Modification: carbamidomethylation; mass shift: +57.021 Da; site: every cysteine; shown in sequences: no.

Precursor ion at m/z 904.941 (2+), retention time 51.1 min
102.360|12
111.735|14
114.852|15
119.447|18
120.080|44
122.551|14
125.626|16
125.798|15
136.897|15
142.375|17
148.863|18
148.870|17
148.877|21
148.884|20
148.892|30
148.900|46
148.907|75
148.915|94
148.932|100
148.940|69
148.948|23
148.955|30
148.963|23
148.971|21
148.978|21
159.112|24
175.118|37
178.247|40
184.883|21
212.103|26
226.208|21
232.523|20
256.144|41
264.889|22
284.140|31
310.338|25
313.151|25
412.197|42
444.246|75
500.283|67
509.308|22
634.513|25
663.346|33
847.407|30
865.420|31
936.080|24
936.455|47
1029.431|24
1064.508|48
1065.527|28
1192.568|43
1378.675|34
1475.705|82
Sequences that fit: {"SVFPWQQAW[+15.9949]YPIDR": "90%"}
Theoretical neutral mass: 1807.8682 Da
Share of listed intensity explained: 30%
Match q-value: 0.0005
Taxon: Prevotella intermedia
Peak annotations: 120.080: immonium F, 159.112: a2, 175.118: y1, 412.197: int PWQ, 500.283: y4, 663.346: y5, 847.407: y6-H2O, 865.420: y6, 936.455: y7, 1064.508: y8, 1192.568: y9, 1475.705: y11

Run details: Taxonomy: Prevotella intermedia ATCC 25611 = DSM 20706. Sample details: strain: ATCC 25611. Digestion enzyme: trypsin. Run on Orbitrap Fusion Lumos.